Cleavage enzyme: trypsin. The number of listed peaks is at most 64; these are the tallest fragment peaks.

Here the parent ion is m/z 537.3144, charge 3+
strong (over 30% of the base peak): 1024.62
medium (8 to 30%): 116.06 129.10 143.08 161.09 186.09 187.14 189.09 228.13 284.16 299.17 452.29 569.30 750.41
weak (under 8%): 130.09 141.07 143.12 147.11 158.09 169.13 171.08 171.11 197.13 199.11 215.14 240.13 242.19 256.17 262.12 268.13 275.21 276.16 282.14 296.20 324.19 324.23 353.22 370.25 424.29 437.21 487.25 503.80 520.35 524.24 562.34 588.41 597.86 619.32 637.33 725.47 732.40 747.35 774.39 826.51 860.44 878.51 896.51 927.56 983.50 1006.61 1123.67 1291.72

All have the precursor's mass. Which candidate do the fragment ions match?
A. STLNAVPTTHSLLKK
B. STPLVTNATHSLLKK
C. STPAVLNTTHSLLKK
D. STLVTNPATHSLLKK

A
Compare the matched b and y ions: 11 for A, 6 for B, 7 for C and 6 for D.

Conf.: 99%
Labelled peaks: y1-H2O (129.10), y1-NH3 (130.09), int. AV-CO (143.12), y1 (147.11), int. NA-CO (158.09), a2 (161.09), int. VP-CO (169.13), b2-H2O (171.08), int. AV (171.11), int. NA (186.09), int. TL-CO (187.14), b2 (189.09), int. VP (197.13), int. PT (199.11), int. TL (215.14), int. LN (228.13), int. LK (242.19), y2 (275.21), b3-H2O (284.16), int. LNA (299.17), int. PTTH (437.21), b5 (487.25), y9-H2O++ (503.80), int. PTTHS (524.24), y10++ (562.34), y5 (588.41), y11++ (597.86), int. PTTHSL (637.33), y6 (725.47), y7 (826.51), y8 (927.56), y9-H2O (1006.61), y9 (1024.62)